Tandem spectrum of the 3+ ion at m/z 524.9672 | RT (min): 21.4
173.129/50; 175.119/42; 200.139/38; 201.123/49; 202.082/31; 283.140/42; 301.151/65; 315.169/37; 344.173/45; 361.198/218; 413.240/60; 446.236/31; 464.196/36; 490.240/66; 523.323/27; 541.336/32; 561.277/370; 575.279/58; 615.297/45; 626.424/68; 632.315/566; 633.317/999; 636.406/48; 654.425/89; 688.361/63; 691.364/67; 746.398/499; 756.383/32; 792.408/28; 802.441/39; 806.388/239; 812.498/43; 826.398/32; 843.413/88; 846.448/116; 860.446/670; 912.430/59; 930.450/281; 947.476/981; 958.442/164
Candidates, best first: {"KLPTTLIDESTVQK": "very likely"}
Calculated monoisotopic mass: 1571.8770 Da; Mass error: +1.7 ppm; Cleavages seen: 4 of 13; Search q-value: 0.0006; Stretches of unproven order: K1-T5, E9-K14
Interpreted peaks:
806.388,y7
654.425,b6
626.424,a6
691.364,y6
636.406,b6-H2O
541.336,b5
523.323,b5-H2O

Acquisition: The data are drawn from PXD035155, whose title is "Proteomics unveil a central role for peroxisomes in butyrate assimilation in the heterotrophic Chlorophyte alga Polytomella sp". The sample comes from Polytomella sp. SAG 198.80. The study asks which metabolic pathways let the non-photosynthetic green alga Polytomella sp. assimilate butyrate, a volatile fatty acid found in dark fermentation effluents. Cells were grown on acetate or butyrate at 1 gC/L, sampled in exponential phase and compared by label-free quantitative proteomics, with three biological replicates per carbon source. Experimental condition: strain: SAG 198.80; material: cells; medium: HAP medium with acetate (1 gC/L); time: exponential growth phase. Digestion was done with trypsin. Instrument of acquisition: Q Exactive HF.